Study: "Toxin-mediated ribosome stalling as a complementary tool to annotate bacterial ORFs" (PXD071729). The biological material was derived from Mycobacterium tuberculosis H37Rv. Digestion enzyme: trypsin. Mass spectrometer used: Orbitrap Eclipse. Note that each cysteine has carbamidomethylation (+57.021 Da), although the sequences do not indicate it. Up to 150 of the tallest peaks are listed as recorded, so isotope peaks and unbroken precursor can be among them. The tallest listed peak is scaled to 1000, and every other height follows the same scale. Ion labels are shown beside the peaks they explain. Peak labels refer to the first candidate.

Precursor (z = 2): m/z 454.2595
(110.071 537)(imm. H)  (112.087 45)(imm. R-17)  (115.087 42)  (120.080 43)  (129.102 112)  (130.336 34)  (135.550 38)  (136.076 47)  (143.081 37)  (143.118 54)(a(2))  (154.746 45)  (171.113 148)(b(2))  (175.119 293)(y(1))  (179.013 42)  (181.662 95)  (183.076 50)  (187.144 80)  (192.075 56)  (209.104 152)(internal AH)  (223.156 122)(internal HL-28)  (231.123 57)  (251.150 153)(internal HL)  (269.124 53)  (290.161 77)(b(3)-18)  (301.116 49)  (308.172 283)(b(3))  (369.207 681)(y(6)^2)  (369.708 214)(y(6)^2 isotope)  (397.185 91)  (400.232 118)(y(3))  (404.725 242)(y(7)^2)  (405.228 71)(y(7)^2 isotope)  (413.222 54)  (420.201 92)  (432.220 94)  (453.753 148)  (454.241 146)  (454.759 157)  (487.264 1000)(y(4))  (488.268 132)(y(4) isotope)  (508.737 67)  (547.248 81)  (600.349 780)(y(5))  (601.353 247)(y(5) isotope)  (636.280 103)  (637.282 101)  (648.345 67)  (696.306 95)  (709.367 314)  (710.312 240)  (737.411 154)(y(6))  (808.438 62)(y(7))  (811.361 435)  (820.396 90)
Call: VAHLSPQR
Probability: 0.99
Mods: none | Molecular formula: C39H66N14O11 | Calculated mass: 906.5035 Da | Precursor error: +1.0 ppm | Backbone bonds with an ion: 6 of 7 | Organism: Mycobacterium tuberculosis | Observed mass: 906.504 Da | Order not shown by the fragments: P6-Q7